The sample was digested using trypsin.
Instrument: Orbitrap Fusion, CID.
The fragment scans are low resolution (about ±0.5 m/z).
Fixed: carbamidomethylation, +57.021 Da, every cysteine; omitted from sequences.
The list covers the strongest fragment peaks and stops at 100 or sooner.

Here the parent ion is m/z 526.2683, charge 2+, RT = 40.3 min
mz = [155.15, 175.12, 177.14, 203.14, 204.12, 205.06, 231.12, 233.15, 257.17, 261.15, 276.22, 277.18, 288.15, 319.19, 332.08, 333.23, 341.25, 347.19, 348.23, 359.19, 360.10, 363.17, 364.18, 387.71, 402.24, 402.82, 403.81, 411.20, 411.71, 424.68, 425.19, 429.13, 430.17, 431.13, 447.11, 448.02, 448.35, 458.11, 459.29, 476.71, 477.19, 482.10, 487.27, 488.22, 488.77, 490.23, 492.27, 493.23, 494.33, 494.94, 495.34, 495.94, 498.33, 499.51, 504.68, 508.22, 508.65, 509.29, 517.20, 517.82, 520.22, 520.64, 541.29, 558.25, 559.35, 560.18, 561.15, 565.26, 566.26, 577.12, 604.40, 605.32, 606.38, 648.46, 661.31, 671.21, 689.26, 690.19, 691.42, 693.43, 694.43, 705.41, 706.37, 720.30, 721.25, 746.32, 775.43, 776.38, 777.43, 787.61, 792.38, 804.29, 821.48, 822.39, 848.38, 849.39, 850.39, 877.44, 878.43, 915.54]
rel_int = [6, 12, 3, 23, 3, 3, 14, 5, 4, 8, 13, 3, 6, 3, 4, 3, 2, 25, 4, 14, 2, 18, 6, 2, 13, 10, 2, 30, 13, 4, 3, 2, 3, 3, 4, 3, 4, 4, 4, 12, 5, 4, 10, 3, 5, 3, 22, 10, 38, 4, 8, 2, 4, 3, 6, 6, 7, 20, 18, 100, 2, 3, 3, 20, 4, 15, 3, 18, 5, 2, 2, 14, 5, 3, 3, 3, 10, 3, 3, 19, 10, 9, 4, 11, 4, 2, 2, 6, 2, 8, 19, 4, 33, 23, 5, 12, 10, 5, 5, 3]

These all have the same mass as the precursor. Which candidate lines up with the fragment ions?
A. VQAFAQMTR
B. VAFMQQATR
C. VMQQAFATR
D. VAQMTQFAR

C fits best.

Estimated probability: 0.99
Identified fragments: y4 = 494.33; y7 = 821.48; y7++ = 411.20; y3 = 347.19; a2 = 203.14; b5 = 558.25; y6 = 693.43; precursor-H2O++ = 517.20; y5 = 565.26; b2 = 231.12; b3 = 359.19; y2 = 276.22; y8++ = 476.71; a8 = 849.39; y1 = 175.12; b4 = 487.27; y6 isotope = 694.43; b6 = 705.41; b7 = 776.38; y5 isotope = 566.26; b8 = 877.44; b6 isotope = 706.37; b5 isotope = 559.35; b5-NH3 = 541.29; b4 isotope = 488.22; b7 isotope = 777.43; b3 isotope = 360.10; b3-H2O = 341.25